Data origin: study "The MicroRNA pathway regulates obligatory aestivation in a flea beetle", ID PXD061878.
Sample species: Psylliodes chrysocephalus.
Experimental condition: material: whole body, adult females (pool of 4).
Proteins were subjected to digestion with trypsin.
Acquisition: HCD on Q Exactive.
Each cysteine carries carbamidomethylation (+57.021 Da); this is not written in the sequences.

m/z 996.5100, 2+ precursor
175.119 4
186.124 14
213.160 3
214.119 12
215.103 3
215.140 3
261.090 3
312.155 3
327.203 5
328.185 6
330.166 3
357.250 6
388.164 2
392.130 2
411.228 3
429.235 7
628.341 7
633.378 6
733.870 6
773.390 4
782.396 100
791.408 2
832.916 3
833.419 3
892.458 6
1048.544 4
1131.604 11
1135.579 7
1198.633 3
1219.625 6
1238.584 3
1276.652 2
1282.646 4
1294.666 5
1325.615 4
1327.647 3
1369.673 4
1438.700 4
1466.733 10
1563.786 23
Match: VDITPPSFSGVSGDTIMLR
Chance of being right: 0.99
Modified residues: none | Elemental formula: C87H142N22O29S | Error: +1.0 ppm | Explained intensity: 68% | Cleavages seen: 11 of 18 | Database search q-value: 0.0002 | From protein: Basement membrane-specific heparan sulfate proteoglycan core protein (PSYICH_LOCUS13547, A0A9P0D2X8) | Location: 2654-2672 | Species: Psylliodes chrysocephalus | Neutral mass: 1991.005 Da | Order taken from the database: V1-D2, G10-V11, S12-D14, T15-L18
Ion assignments: 175.119 -> y1 | 215.103 -> b2 | 215.140 -> internal IT | 312.155 -> internal DIT-H2O | 328.185 -> b3 | 330.166 -> internal DIT | 411.228 -> b4-H2O | 429.235 -> b4 | 633.378 -> y5 | 733.870 -> y14++ | 773.390 -> y15-H2O++ | 782.396 -> y15++ | 832.916 -> y16++ | 833.419 -> y16++ 13C | 892.458 -> y8 | 1048.544 -> y10 | 1135.579 -> y11 | 1282.646 -> y12 | 1369.673 -> y13 | 1466.733 -> y14 | 1563.786 -> y15